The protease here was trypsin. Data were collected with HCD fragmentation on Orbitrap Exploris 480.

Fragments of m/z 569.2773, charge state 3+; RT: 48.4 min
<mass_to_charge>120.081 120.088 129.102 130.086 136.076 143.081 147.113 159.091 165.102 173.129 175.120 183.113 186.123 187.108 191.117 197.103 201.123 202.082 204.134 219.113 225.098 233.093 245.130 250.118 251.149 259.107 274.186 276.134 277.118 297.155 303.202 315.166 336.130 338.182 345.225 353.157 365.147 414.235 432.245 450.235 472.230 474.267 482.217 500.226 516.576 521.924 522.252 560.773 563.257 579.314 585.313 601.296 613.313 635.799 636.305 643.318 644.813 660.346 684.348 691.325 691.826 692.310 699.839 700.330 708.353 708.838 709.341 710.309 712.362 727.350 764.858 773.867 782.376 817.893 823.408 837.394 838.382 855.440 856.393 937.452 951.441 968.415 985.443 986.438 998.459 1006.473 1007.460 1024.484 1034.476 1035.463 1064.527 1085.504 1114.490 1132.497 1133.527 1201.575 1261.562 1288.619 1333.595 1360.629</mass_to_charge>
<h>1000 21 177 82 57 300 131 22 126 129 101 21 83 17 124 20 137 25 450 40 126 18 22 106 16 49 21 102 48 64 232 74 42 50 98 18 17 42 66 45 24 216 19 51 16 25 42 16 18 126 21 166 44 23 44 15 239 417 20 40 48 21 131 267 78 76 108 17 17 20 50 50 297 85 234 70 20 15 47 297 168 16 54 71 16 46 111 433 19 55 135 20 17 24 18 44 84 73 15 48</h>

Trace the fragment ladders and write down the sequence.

At charge 3+, a precursor m/z of 569.2773 gives a neutral mass of 1704.810 Da.

y ions in order from the C-terminus, measured from water plus a proton (19.018):
y1 147.113: +128.095 = K
y2 204.134: +57.021 = G
y3 303.202: +99.068 = V
y4 432.245: +129.043 = E
y5 579.314: +147.069 = F
y6 708.353: +129.039 = E
y7 837.394: +129.041 = E
y8 951.441: +114.047 = N
y9 1064.527: +113.086 = L/I
y10 1201.575: +137.048 = H
y11 1288.619: +87.044 = S
Taking the last y ion from MH+ leaves 417.20 = a gap, not read here

We read the b series from the N-terminus, starting from a proton (1.007):
b2 143.081: +142.074 = maybe A + A
b(n) 998.459: +855.378 = a gap, not read here

Given the precursor mass, the b ion at 143.081 and the y ion at 1288.619 break bonds that are 275.12 apart: possibly F + Q, or K + M(+15.99)

These singly charged ions give only part of the sequence: <142.074><275.12>SHLNEEFEVGK. I and L are not distinguished.

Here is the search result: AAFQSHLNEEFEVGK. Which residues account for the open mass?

142.074 = AA (calculated 142.074)
275.12 = FQ (calculated 275.127)
Whole peptide: calculated 1704.811 Da, measured 1704.810.

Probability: 99%
Fragment assignments: Imm-F at 120.081, y1-H2O+ at 129.102, y1-NH3+ at 130.086, b2+ at 143.081, y1+ at 147.113, y2-H2O+ at 186.123, y2-NH3+ at 187.108, int AF-CO at 191.117, int SH-CO at 197.103, y2+ at 204.134, int AF at 219.113, int SH at 225.098, int HL at 251.149, int EF-H2O at 259.107, int FQ at 276.134, int EF at 277.118, y3+ at 303.202, int SHL at 338.182, int QSH at 353.157, y4-H2O+ at 414.235, y4+ at 432.245, int FQSH at 500.226, y5+ at 579.314, y10++ at 601.296, y11-NH3++ at 636.305, y11++ at 644.813, y6-NH3+ at 691.325, y12-H2O++ at 699.839, y12-NH3++ at 700.330, y6+ at 708.353, y12++ at 708.838, y12++ isotope at 709.341, y13-NH3++ at 773.867, y13++ at 782.376, y14++ at 817.893, y7+ at 837.394, y8+ at 951.441, b9+ at 998.459, y9+ at 1064.527, y10+ at 1201.575, y11+ at 1288.619
Likely also present: ISNYWEAVR, charge 2, m/z 569.29; its peaks: y1+ at 175.120, b2+ at 201.123, y2+ at 274.186, b3+ at 315.166, y3+ at 345.225, y4+ at 474.267, y5+ at 660.346, y6+ at 823.408, y7+ at 937.452, y8+ at 1024.484